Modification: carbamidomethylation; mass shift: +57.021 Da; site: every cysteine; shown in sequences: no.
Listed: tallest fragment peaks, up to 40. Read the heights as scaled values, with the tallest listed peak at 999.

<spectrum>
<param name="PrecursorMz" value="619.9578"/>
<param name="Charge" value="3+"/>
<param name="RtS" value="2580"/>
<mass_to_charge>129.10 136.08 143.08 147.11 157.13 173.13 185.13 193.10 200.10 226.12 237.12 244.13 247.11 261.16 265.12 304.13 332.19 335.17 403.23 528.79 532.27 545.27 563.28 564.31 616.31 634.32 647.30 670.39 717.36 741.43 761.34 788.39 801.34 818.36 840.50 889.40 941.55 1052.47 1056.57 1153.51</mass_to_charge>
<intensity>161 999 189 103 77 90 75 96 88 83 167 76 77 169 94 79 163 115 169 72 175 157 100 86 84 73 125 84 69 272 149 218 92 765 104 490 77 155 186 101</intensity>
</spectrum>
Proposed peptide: AAGYTVAATYAGNDEAANK
ID confidence: secure
Close rivals: -
Monoisotopic mass: 1856.8541 Da
Precursor mass error: -1.3 ppm
Matched intensity: 77%
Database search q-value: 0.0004
Protein match: Acetoacetyl-CoA reductase (phbB, A0A3G8M1I9)
Fragment matches:
147.11: y1 +K
261.16: y2 +N
332.19: y3 +A
403.23: y4 +A
532.27: y5 +E
647.30: y6 +D
761.34: y7 +N
818.36: y8 +G
889.40: y9 +A
1052.47: y10 +Y
1153.51: y11 +T
143.08: b2 +AA
200.10: b3 +G
563.28: b6 +YTV
634.32: b7 +A
129.10: y1-H2O
244.13: y2-NH3
801.34: y8-NH3
545.27: b6-H2O
616.31: b7-H2O
788.39: b9-H2O
237.12: YT-CO internal
247.11: YT-H2O internal
265.12: YT internal
136.08: imm(Y)
Apparently also in the isolation window: LADTVASHLSVK, 2+, precursor 620.85. Ions: b2 185.13, y6 670.39, y7 741.43, y8 840.50, y9 941.55, y10 1056.57

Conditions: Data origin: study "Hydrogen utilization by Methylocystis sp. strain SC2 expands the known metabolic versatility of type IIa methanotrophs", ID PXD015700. Species: Methylocystis hydrogenophila. Conditions of this sample: strain: SC2; material: cells. Protein digestion was performed with trypsin. Which instrument? Q Exactive.